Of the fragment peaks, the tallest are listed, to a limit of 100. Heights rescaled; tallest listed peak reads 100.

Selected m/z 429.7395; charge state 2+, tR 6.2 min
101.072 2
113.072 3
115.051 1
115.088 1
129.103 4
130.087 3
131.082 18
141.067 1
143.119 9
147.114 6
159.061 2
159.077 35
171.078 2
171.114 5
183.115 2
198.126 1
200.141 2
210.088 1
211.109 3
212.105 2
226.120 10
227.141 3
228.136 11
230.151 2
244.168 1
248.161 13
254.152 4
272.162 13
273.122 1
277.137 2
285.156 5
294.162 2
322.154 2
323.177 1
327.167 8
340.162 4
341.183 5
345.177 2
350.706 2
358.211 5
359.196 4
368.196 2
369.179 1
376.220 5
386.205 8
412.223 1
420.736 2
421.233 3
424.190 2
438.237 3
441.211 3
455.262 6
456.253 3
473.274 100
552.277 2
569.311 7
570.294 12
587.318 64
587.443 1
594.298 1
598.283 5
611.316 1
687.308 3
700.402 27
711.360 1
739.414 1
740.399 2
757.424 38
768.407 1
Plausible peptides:
1. TGLNPQTK (prob. 99%)
Modified residues: none; Elemental formula: C36H63N11O13; Theoretical neutral mass: 857.4607 Da; Precursor error: +4.4 ppm; Explained intensity: 89%; Cleavages seen: 7 of 7; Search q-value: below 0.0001; Protein: Bacterial DNA-binding protein (DEACI_0534, A0A8S0X396); Position in protein: 59-66; Protein's organism: Acididesulfobacillus acetoxydans; Neutral mass: 857.464 Da
Peak assignments: 147.114 is y1; 248.161 is y2; 376.220 is y3; 473.274 is y4; 587.318 is y5; 294.162 is y5^2; 700.402 is y6; 350.706 is y6^2; 757.424 is y7; 159.077 is b2; 272.162 is b3; 386.205 is b4; 611.316 is b6; 129.103 is y1-18; 130.087 is y1-17; 230.151 is y2-18; 358.211 is y3-18; 359.196 is y3-17; 455.262 is y4-18; 228.136 is y4-18^2; 569.311 is y5-18; 570.294 is y5-17; 285.156 is y5-18^2; 739.414 is y7-18; 740.399 is y7-17; 141.067 is b2-18; 254.152 is b3-18; 368.196 is b4-18; 369.179 is b4-17; 131.082 is a2; 244.168 is a3; 420.736 is parent-18^2; 143.119 is internal GL-28; 171.114 is internal GL; 198.126 is internal PQ-28; 212.105 is internal NP; 226.120 is internal PQ; 327.167 is internal PQT; 340.162 is internal NPQ; 441.211 is internal NPQT; 101.072 is imm(Q)

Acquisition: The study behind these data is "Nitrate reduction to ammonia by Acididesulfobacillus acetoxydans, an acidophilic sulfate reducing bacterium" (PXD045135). The sample was sourced from Acididesulfobacillus acetoxydans. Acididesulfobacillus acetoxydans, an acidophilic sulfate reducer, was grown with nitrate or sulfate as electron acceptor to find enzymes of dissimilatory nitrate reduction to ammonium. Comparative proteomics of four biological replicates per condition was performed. Sample details: strain: DSM 29876; material: cells; medium: anoxic basal medium with glycerol and yeast extract; time: mid-exponential phase; treatment: nitrate as electron acceptor (20 mM nitrate). Protease: trypsin. Tandem mass spectra were obtained on Orbitrap Exploris 480 by means of HCD fragmentation.